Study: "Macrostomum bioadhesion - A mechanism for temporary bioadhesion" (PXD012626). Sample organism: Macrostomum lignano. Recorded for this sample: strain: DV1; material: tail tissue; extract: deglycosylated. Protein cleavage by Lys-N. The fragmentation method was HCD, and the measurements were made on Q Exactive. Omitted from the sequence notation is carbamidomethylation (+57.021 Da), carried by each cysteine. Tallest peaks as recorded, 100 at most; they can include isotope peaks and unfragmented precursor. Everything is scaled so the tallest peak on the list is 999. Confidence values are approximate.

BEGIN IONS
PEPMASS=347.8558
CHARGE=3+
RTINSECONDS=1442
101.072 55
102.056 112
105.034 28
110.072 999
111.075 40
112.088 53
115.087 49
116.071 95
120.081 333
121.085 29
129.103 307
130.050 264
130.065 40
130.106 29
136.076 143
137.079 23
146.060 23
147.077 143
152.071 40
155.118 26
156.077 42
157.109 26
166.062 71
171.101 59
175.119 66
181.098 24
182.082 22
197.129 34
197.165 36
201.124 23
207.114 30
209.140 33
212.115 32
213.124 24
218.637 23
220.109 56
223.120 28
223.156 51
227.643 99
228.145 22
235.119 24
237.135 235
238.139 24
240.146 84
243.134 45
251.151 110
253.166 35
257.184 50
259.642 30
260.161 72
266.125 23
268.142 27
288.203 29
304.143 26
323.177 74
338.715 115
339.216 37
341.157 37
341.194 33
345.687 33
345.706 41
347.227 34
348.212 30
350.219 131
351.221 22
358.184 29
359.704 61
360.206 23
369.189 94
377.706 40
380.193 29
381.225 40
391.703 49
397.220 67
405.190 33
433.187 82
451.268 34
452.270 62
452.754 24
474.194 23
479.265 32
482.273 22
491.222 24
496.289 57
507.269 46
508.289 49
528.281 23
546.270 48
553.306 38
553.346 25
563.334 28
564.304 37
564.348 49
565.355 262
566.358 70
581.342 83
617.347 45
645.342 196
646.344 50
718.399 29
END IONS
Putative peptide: M(+15.99)REIVHIQ, 0.50 or M(+15.99)REIVHLQ, 0.50
I/L variants: identical fragment masses.
Precursor neutral mass: 1040.546 Da
Labelled peaks for the leading candidate: 110.072 is imm(H), 130.050 is y1-NH3, 645.342 is b5, 147.077 is y1, 350.219 is internal IVH, 102.056 is imm(E), 369.189 is b3-CH4SO, 240.146 is b2-CH4SO, 581.342 is b5-CH4SO, 433.187 is b3, 323.177 is b5 2+, 260.161 is y2, 397.220 is y3, 496.289 is y4, 101.072 is imm(Q), 112.088 is imm(R-NH3), 646.344 is b5 iso1, 391.703 is b6 2+, 546.270 is b4, 243.134 is y2-NH3, 617.347 is a5, 111.075 is imm(H) iso1, 405.190 is a3, 479.265 is y4-NH3, 718.399 is b6-CH4SO, 380.193 is y3-NH3, 304.143 is b2, 351.221 is internal IVH iso1, 482.273 is b4-CH4SO